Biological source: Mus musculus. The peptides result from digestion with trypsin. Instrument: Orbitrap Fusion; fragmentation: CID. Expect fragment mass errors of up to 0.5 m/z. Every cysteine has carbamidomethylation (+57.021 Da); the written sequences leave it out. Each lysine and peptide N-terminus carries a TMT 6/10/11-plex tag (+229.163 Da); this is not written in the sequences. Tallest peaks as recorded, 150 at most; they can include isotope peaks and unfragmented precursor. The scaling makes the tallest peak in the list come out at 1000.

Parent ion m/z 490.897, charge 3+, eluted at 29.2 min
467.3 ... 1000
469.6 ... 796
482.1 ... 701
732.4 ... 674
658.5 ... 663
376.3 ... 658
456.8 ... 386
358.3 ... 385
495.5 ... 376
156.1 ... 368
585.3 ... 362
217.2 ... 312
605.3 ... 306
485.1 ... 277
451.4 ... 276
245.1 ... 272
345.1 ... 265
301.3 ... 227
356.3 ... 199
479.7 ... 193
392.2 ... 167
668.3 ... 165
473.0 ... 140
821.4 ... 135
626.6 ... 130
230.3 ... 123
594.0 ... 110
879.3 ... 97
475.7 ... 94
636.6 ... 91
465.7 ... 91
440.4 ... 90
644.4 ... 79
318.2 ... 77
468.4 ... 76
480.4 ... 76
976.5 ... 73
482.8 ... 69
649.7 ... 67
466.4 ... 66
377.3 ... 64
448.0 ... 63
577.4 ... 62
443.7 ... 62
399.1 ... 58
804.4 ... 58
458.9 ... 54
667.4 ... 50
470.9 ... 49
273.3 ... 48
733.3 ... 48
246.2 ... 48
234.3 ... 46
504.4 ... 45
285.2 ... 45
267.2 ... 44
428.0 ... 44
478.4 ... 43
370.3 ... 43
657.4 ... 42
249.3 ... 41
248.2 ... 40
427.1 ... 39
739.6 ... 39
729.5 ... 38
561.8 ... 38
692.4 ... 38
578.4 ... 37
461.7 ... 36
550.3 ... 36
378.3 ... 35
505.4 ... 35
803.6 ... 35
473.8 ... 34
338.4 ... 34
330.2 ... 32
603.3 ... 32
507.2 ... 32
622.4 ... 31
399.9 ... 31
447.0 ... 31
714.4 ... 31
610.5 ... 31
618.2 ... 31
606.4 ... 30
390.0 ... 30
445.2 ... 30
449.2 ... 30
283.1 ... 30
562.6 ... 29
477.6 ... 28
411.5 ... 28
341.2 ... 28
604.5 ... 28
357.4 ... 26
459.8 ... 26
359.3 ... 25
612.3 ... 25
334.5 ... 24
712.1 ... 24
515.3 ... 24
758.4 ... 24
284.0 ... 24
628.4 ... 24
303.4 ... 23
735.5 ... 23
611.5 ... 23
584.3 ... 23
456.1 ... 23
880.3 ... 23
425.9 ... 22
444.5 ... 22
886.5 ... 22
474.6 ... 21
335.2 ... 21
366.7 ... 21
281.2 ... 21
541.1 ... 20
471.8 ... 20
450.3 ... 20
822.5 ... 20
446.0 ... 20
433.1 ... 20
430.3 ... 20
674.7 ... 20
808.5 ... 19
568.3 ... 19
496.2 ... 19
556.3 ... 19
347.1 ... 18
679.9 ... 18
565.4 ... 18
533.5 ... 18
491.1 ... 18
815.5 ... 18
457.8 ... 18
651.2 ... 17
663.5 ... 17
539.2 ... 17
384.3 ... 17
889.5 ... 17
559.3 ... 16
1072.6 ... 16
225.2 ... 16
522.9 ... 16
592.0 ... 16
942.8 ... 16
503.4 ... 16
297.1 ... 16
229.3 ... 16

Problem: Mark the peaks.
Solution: 156.1 = y1 +H, 285.2 = y2 +E, 399.1 = y3 +N, 585.3 = y4 +W, 732.4 = y5 +M[Oxidation], 879.3 = y6 +F, 440.4 = y6^2, 976.5 = y7 +P, 301.3 = b1 +A, 358.3 = b2 +G, 495.5 = b3 +H, 886.5 = b6 +PFM[Oxidation], 594.0 = b8^2 +WN, 658.5 = b9^2 +E, 267.2 = y2-H2O, 479.7 = y7-H2O^2, 330.2 = a2, 467.3 = a3, 485.1 = precursor-H2O^3, 359.3 = b2 13C, 733.3 = y5 13C, 880.3 = y6 13C

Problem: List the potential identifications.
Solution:
* AGHPFM[Oxidation]WNEH (secure)

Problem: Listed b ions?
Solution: b1, b2, b3, b6, b8 and b9.

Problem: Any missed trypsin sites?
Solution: It has none.